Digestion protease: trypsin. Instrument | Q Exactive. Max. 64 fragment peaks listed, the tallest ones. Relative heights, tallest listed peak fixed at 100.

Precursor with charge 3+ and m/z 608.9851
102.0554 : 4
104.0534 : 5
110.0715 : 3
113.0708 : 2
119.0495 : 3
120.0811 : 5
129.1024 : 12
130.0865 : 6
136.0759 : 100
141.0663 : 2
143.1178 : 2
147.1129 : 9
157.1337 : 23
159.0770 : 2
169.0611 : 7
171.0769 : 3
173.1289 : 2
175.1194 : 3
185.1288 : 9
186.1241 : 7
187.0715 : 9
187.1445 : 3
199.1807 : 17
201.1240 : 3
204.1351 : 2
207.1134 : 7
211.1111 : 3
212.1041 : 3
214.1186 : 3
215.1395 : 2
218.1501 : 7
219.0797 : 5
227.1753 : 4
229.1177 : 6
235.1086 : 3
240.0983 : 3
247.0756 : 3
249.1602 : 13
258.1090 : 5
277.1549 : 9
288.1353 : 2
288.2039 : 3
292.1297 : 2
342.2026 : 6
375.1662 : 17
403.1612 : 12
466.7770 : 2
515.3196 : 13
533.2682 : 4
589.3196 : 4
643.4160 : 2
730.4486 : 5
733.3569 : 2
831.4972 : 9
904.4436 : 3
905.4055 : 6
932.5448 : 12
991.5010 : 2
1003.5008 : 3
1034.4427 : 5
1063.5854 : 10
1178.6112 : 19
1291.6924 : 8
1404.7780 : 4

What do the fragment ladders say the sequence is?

The precursor's neutral mass is 1823.933 Da, given m/z 608.9851 and charge 3+.

y ladder as read from the C-terminus, with water plus a proton (19.018) as the base:
y1 147.1129: +128.0951 = K
y2 218.1501: +71.0372 = A
y 515.3196: +297.1695 = a stretch of undetermined residues
y 643.4160: +128.0964 = K
y 730.4486: +87.0326 = S
y 831.4972: +101.0486 = T
y 932.5448: +101.0476 = T
y 1063.5854: +131.0406 = M
y 1178.6112: +115.0258 = D
y 1291.6924: +113.0812 = L/I
y 1404.7780: +113.0856 = L/I
Whole peptide (MH+) minus the last y ion: 420.16 = a stretch of undetermined residues

The b series is read from the N-terminus and starts from a proton (1.007):
b 187.0715: +186.0642 = a gap, perhaps W, or A + D, or E + G
b 258.1090: +71.0375 = A

b 258.1090 plus y 1404.7780 differs from the neutral mass plus two protons by 163.06 = Y

Reading, N- to C-terminus: [186.0642 Da]AYLLDMTTSK[297.1695 Da]AK (unresolved stretches are given as masses). L is written for L/I.

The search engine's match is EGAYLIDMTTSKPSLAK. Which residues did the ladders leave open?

186.0642 = EG (calculated 186.064)
297.1695 = PSL (calculated 297.169)
Calculated mass 1823.934 Da; observed 1823.933 Da.

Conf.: 0.99
Annotated peaks:
136.0759	Y immonium
157.1337	internal LA-CO
1178.6112	y11
199.1807	internal LI-CO
249.1602	y5-H2O 2+
515.3196	y5
932.5448	y9
403.1612	b4-H2O
129.1024	y1-H2O
1063.5854	y10
147.1129	y1
187.0715	b2
185.1288	internal LA
277.1549	internal YL
831.4972	y8
1291.6924	y12
169.0611	b2-H2O
218.1501	y2
207.1134	internal AY-CO
342.2026	internal LID
130.0865	y1-NH3
229.1177	internal ID
104.0534	M immonium
730.4486	y7
258.1090	b3
219.0797	internal DM-CO
102.0554	a1
227.1753	internal LI
1404.7780	y13
235.1086	internal AY
247.0756	internal DM
201.1240	y2-NH3
240.0983	b3-H2O
643.4160	y6
466.7770	y9 2+
159.0770	a2
292.1297	internal GAY